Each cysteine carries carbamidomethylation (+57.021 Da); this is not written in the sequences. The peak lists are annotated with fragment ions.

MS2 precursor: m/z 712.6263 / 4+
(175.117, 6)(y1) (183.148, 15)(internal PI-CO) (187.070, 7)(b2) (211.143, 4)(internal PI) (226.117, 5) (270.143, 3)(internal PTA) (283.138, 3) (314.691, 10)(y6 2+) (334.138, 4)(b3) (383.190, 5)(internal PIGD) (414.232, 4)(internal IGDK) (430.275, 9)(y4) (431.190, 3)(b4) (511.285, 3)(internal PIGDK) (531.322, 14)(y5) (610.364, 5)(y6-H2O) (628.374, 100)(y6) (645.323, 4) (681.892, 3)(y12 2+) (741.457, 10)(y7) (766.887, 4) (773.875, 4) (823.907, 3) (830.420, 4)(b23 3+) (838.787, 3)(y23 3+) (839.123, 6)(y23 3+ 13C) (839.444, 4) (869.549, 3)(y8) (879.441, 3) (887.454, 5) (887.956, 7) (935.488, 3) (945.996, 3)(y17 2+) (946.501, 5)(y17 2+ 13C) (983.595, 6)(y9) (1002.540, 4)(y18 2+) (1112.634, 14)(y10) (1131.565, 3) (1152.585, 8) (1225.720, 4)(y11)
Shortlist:
1. ADFPIGDKLNGEIDHIENKIPTAIAR 0.99
Modified residues: none
Chemical formula: C126H203N35O40
Monoisotopic mass: 2846.4927 Da
Error: -5.8 ppm
Explained intensity: 82%
Bonds covered: 16 of 25
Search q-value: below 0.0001

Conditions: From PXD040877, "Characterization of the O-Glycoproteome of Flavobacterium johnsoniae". Source organism: Flavobacterium johnsoniae UW101. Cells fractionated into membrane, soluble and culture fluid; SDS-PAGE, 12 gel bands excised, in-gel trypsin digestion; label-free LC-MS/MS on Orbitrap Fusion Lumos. Conditions of this sample: strain: UW101; material: soluble fraction; extract: SDS-PAGE gel bands, trypsin digest. Cleaved with trypsin. MS/MS acquired on Orbitrap Fusion Lumos.